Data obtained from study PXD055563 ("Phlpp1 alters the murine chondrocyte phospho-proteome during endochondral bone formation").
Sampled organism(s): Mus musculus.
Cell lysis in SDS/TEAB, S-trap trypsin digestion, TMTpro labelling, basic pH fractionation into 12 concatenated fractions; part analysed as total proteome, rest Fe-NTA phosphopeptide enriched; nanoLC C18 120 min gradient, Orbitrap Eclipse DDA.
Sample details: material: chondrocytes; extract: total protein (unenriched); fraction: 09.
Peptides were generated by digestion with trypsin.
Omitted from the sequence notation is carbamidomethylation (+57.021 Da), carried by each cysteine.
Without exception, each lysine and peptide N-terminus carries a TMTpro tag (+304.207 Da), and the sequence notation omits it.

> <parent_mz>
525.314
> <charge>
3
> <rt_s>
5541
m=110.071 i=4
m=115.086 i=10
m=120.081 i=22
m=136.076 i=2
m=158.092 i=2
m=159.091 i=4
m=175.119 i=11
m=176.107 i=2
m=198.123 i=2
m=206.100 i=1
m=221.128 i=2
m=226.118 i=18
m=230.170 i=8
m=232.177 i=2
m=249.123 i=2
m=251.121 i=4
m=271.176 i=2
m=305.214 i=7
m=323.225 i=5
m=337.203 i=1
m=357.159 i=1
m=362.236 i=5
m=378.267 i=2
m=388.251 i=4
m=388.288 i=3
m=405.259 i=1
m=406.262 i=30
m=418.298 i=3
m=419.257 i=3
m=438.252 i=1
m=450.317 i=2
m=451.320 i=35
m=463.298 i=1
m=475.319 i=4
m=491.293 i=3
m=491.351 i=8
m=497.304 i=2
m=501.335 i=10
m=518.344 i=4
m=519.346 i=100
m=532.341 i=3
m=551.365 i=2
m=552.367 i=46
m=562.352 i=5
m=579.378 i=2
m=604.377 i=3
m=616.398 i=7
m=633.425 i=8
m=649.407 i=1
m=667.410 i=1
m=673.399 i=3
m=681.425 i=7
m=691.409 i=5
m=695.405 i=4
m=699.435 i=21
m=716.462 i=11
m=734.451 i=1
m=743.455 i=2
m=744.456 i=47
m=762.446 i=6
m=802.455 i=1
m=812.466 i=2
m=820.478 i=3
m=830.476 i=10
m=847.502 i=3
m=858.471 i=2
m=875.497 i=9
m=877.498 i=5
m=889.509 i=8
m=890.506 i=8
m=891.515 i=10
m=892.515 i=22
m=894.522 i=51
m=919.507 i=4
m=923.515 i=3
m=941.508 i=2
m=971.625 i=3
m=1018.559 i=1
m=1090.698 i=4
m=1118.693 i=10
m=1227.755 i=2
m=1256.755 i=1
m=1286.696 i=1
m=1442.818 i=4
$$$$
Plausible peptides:
* TLPQMFTK | 99%
Modified residues: only the fixed ones
Formula: C60[13C]14H122N12[15N]4O18S
Calculated monoisotopic mass: 1572.9195 Da
Intensity explained: 59%
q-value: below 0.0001
Source protein: Protein transport protein Sec24A (Sec24a, Q3U2P1)
Protein's organism: Mus musculus
Order taken from the database: none
Assigned peaks: {"120.08": "imm F", "198.12": "int(PQ-CO)", "221.13": "int(FT-CO)", "226.12": "int(PQ)", "249.12": "int(FT)", "305.21": "cleaved tag", "357.16": "int(PQM)", "378.27": "a1", "406.26": "b1", "451.32": "y1", "491.35": "a2", "501.34": "b2-H2O", "519.35": "b2", "552.37": "y2", "616.40": "b3", "681.43": "y3-H2O", "699.44": "y3", "716.46": "a4", "744.46": "b4", "812.47": "y4-H2O", "830.48": "y4", "847.50": "a5", "858.47": "b5-NH3", "875.50": "b5", "941.51": "y5-NH3"}